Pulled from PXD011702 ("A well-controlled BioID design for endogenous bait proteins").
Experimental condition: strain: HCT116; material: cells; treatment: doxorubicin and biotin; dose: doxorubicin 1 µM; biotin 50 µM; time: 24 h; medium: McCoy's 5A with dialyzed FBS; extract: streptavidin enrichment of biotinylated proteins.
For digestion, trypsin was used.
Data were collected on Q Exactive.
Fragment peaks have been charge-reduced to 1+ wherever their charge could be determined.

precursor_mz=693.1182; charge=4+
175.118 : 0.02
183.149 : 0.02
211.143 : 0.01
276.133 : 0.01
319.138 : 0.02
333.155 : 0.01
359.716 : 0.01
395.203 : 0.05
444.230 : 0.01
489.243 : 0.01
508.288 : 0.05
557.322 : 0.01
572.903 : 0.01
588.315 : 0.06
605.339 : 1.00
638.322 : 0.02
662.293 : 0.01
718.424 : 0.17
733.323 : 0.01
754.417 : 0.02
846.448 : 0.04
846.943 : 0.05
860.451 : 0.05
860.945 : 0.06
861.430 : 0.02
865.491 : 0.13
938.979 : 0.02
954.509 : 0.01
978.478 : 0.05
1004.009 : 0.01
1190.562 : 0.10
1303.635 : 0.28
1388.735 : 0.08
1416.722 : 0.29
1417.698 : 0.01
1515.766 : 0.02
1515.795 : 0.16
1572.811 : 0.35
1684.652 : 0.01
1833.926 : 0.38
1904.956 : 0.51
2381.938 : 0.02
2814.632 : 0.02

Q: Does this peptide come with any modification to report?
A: Modifications to report: none.

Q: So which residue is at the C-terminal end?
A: Arginine (R)

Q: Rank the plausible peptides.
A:
  VSQLFHEHPDLIVGFNAFLPLGYR (confidence 99%)

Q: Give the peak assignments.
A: 175.118 = y1; 183.149 = internal-LP-CO; 211.143 = internal-LP; 319.138 = internal-GFN; 333.155 = internal-FNA; 359.716 = y6 2+; 395.203 = y3; 508.288 = y4; 588.315 = y5-NH3; 605.339 = y5; 718.424 = y6; 860.451 = b15 2+; 860.945 = b15 2+ isotope; 865.491 = y7; 978.478 = b8; 1190.562 = b10; 1303.635 = b11; 1388.735 = a12; 1416.722 = b12; 1515.795 = b13; 1572.811 = b14; 1833.926 = b16; 1904.956 = b17

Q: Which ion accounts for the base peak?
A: The ion y5 accounts for m/z 605.339: the last 5 residues (PLGYR), charge 1+.

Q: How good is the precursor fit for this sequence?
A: Calculation gives m/z 693.1182, hence an error of -0.1 ppm.

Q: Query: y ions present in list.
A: y1, y3, y4, y5, y6 and y7.